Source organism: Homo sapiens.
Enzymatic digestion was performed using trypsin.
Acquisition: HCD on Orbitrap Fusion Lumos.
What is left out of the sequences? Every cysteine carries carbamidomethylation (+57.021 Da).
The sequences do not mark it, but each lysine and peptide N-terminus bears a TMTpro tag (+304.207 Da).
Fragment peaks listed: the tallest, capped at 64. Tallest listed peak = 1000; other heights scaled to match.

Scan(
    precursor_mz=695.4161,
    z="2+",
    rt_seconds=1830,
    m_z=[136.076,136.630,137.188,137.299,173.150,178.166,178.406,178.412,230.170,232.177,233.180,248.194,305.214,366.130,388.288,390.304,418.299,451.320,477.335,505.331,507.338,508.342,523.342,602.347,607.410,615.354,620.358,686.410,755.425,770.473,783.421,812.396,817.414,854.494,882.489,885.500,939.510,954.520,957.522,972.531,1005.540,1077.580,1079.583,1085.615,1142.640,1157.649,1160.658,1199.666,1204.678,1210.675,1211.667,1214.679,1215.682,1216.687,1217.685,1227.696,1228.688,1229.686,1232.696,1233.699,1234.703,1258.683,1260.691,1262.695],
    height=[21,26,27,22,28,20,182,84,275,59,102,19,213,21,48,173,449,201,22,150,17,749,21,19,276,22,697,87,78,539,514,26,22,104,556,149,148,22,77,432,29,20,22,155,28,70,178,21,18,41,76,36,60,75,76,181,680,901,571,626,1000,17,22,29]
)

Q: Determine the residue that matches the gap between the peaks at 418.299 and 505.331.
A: Gap of 87.032 observed, consistent with residue mass 87.032 for serine (S).

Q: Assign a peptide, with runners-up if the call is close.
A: LSDYVGK - very high

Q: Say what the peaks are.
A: 136.076: imm Y | 305.214: tag ion | 366.130: internal SDY | 390.304: a(1) | 418.299: b(1) | 451.320: y(1) | 477.335: a(2) | 505.331: b(2) | 508.342: y(2) | 602.347: b(3)-18 | 607.410: y(3) | 620.358: b(3) | 686.410: p-18(2+) | 755.425: a(4) | 770.473: y(4) | 783.421: b(4) | 854.494: a(5) | 882.489: b(5) | 885.500: y(5) | 939.510: b(6) | 954.520: y(6)-18 | 972.531: y(6)

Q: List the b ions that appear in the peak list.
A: b1, b2, b3, b4, b5 and b6.